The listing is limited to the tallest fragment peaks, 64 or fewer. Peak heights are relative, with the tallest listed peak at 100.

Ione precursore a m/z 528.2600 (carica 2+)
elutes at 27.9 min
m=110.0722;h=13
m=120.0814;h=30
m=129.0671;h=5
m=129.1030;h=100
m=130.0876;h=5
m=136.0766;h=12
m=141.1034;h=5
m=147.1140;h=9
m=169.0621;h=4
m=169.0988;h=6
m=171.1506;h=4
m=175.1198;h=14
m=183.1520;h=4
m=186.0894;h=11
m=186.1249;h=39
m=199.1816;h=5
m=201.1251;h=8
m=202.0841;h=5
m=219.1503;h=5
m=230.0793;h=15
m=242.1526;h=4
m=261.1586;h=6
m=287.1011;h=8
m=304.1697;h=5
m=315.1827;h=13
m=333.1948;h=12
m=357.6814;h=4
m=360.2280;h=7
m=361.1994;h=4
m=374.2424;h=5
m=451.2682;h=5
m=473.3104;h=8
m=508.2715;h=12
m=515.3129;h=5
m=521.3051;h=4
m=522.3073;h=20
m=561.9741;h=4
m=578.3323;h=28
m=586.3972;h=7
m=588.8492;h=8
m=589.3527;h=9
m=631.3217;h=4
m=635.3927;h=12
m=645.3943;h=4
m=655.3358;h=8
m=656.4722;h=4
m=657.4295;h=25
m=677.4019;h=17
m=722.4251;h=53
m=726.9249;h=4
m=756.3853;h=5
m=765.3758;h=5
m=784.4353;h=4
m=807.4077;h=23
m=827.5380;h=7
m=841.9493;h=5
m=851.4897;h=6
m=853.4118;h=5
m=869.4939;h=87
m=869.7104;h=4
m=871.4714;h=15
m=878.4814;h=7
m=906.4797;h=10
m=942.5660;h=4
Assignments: imm. F at 120.0814 | b2-NH3 at 169.0621 | y1 at 175.1198 | b2 at 186.0894 | y2 at 361.1994 | y3 at 508.2715 | y4 at 655.3358 | y5 at 756.3853 | y6-NH3 at 853.4118
Peptide candidates: {"GQNTFFWR": 0.90}
Theoretical neutral mass: 1054.4985 Da; Backbone bonds with an ion: 6 of 7; Protein: DNA helicase-like protein (DEACI_0032, A0A8S0WR66); Residues the ladder does not order: G1-Q2
Likely interfering peptide: NDGIAILVGGK [z=2] - y1 at 147.1140 | b2 at 230.0793 | y3 at 261.1586 | b3 at 287.1011 | y4 at 360.2280 | y5 at 473.3104 | y6 at 586.3972 | y7 at 657.4295 | y9 at 827.5380 | y10 at 942.5660

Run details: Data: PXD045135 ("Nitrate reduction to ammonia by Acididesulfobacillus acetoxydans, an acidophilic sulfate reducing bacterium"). The sample under study is from Acididesulfobacillus acetoxydans. Sample details: strain: DSM 29876; material: cells; medium: anoxic basal medium with glycerol and yeast extract; time: mid-exponential phase; treatment: nitrate as electron acceptor (20 mM nitrate). For digestion, trypsin was used. Run on Orbitrap Exploris 480, fragmented with HCD.